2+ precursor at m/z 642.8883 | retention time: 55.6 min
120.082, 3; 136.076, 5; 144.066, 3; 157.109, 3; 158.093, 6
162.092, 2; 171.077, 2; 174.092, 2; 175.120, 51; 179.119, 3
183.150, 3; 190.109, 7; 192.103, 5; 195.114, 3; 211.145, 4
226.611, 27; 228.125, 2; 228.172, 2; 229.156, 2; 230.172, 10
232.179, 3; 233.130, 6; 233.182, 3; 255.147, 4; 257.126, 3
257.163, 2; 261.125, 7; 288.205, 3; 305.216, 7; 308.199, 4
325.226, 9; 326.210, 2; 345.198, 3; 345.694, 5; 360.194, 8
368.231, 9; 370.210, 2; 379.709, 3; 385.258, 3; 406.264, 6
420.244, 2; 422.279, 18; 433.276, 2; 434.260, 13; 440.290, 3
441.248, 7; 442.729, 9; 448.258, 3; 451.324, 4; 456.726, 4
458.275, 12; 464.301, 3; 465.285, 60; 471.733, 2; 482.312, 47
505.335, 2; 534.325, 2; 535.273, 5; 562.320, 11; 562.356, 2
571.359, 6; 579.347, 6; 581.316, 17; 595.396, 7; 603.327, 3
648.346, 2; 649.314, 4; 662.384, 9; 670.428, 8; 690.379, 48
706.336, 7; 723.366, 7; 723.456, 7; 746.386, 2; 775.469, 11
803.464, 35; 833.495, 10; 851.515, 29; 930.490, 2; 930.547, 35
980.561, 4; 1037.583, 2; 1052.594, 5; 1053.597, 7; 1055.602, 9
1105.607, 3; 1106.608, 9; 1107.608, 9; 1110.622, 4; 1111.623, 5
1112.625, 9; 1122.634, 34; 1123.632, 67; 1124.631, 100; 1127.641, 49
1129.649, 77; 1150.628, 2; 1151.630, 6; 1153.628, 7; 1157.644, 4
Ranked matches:
* (+304.21)-EQQLPPLR (confident)
Modified residues: a TMTpro tag on the N-terminus; Elemental formula: C51[13C]7H98N14[15N]2O16; Calculated mass: 1283.7522 Da; Error: +7.6 ppm; Matched intensity: 34%; Protein: Histone deacetylase 9 (Hdac9, Q99N13); Residues: 121-128; Protein's organism: Mus musculus; Precursor neutral mass: 1283.762 Da; Order taken from the database: none
Explained peaks: 175.120 (y1); 288.205 (y2); 385.258 (y3); 482.312 (y4); 595.396 (y5); 723.456 (y6); 851.515 (y7); 434.260 (b1); 562.320 (b2); 690.379 (b3); 803.464 (b4); 157.109 (y1-H2O); 158.093 (y1-NH3); 368.231 (y3-NH3); 464.301 (y4-H2O); 465.285 (y4-NH3); 406.264 (a1); 534.325 (a2); 662.384 (a3); 775.469 (a4); 308.199 (int. LPP); 370.210 (int. QQL); 305.216 (whole tag)

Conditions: Sample: Mus musculus. Conditions of this sample: run type: fraction series; material: neocortex; fraction: basic pH fraction 54. Enzyme used for proteolysis: trypsin. Acquisition details: instrument Orbitrap Exploris 480, fragmentation HCD.